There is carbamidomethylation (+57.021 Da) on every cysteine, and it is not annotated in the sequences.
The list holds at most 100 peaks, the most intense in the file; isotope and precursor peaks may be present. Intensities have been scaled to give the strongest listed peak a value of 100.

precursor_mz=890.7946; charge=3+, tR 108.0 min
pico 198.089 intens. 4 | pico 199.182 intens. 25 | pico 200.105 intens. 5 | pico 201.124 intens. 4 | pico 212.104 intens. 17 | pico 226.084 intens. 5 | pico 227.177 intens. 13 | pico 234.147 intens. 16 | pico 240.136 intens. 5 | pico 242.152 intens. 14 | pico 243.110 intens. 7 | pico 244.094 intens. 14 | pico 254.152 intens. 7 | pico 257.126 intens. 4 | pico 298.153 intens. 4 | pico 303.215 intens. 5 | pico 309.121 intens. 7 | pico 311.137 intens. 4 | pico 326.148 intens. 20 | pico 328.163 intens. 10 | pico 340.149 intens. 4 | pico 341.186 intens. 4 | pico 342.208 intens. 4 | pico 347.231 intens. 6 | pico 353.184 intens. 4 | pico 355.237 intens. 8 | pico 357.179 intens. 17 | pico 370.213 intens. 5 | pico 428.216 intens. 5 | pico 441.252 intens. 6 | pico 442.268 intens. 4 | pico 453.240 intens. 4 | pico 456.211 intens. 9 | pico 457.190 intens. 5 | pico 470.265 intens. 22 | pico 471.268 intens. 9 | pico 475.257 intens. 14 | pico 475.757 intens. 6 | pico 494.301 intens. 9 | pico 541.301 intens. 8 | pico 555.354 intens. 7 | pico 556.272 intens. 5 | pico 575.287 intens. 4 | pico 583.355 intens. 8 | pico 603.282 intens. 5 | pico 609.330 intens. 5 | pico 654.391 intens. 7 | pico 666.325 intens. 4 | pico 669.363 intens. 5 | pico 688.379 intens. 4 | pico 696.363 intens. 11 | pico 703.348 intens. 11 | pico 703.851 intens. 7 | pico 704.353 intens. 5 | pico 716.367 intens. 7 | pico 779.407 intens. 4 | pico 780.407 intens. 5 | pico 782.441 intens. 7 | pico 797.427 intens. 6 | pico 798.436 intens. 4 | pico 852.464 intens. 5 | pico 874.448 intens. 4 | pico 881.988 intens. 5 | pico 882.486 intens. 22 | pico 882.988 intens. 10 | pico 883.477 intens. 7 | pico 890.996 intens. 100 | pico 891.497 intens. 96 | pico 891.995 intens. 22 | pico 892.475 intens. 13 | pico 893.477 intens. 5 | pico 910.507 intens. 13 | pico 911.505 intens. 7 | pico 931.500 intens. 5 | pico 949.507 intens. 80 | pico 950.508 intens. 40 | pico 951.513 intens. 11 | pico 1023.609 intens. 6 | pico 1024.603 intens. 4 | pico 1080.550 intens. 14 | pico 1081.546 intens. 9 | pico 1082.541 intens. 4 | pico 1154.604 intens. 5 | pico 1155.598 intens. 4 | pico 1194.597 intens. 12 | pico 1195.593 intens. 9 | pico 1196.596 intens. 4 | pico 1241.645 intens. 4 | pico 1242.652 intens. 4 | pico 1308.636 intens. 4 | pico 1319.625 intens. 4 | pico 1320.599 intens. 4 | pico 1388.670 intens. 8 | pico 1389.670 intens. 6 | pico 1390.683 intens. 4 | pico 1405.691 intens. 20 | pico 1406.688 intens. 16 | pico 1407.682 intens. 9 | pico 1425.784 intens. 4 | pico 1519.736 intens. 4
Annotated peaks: [(234.147, "y2"), (347.231, "y3"), (494.301, "y4"), (609.330, "y5"), (696.363, "y6"), (949.507, "y8"), (475.257, "y8 2+"), (1080.550, "y9"), (1194.597, "y10"), (1308.636, "y11"), (1405.691, "y12"), (703.348, "y12 2+"), (1519.736, "y13"), (227.177, "b2"), (355.237, "b3"), (470.265, "b4"), (583.355, "b5"), (654.391, "b6"), (782.441, "b7"), (910.507, "b8"), (931.500, "y8-H2O"), (1388.670, "y12-NH3"), (453.240, "b4-NH3"), (199.182, "a2"), (442.268, "a4"), (555.354, "a5"), (200.105, "int AQ"), (201.124, "int LS"), (212.104, "int NP"), (242.152, "int LQ"), (243.110, "int QN"), (244.094, "int QD"), (254.152, "int PK[Formyl]"), (257.126, "int QQ"), (326.148, "int NPN"), (328.163, "int AQQ"), (341.186, "int PK[Formyl]S"), (357.179, "int LQD"), (370.213, "int QQL"), (428.216, "int QDIA"), (441.252, "int IAQQ"), (456.211, "int PK[Formyl]SD"), (457.190, "int PNNM"), (603.282, "int PK[Formyl]SDF"), (716.367, "int PK[Formyl]SDFL"), (471.268, "b4 isotope"), (475.757, "y8 2+ isotope"), (703.851, "y12 2+ isotope"), (704.353, "y12 2+ 2nd isotope"), (911.505, "b8 isotope"), (950.508, "y8 isotope"), (951.513, "y8 2nd isotope"), (1081.546, "y9 isotope"), (1082.541, "y9 2nd isotope"), (1195.593, "y10 isotope"), (1196.596, "y10 2nd isotope"), (1389.670, "y12-NH3 isotope"), (1390.683, "y12-NH3 2nd isotope"), (1406.688, "y12 isotope"), (1407.682, "y12 2nd isotope")]
Potential peptides: {"ILQDIAQQLQNPNNMPK[Formyl]SDFLSK": 0.90}
Molecular formula: C116H188N32O38S; Error: +5.1 ppm; Cleavages seen: 18 of 22; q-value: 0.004

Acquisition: The sample analysed here came from Bombyx mori. Experimental condition: material: whole animal; time: egg, freshly laid (white); stage: egg. Enzymatic digestion was performed using trypsin. For these measurements the instrument was Orbitrap Exploris 480 and fragmentation was done by HCD.